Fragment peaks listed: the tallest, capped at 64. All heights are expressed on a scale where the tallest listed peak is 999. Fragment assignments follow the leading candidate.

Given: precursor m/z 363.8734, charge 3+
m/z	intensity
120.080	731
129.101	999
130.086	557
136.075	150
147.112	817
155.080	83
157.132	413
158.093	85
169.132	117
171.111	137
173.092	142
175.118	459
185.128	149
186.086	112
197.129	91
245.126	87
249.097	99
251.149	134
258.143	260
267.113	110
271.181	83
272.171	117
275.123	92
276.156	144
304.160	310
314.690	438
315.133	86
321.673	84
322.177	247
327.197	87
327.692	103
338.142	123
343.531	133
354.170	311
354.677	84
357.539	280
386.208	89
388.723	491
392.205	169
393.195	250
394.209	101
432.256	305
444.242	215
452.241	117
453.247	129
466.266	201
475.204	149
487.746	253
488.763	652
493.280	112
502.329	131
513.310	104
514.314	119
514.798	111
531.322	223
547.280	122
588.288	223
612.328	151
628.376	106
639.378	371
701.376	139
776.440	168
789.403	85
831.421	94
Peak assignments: y1 +K = 147.112 | y2 +E = 276.156 | y4 +LL = 502.329 | y5 +H = 639.378 | y6 +H = 776.440 | y6++ = 388.723 | y7++ +E = 453.247 | y8++ +A = 488.763 | b2 +IA = 185.128 | b5 +EHH = 588.288 | b6 +L = 701.376 | y1-H2O = 129.101 | y1-NH3 = 130.086 | y2-H2O = 258.143 | y7-H2O++ = 444.242 | a2 = 157.132 | internal-AEH = 338.142 | internal-AEHH = 475.204
First choice: IAEHHLLEK - very high, 99%
Chemical formula: C49H80N14O14 | Explained intensity: 44% | Bonds covered: 8 of 8 | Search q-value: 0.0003

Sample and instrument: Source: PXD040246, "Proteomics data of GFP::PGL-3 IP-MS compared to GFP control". The sample under study is from Caenorhabditis elegans. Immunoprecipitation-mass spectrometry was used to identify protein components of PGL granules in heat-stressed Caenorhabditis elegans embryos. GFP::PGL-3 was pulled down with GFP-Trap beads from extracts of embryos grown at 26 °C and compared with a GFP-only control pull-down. The sample was digested using trypsin. MS2 spectra: HCD, acquired on Orbitrap Exploris 480.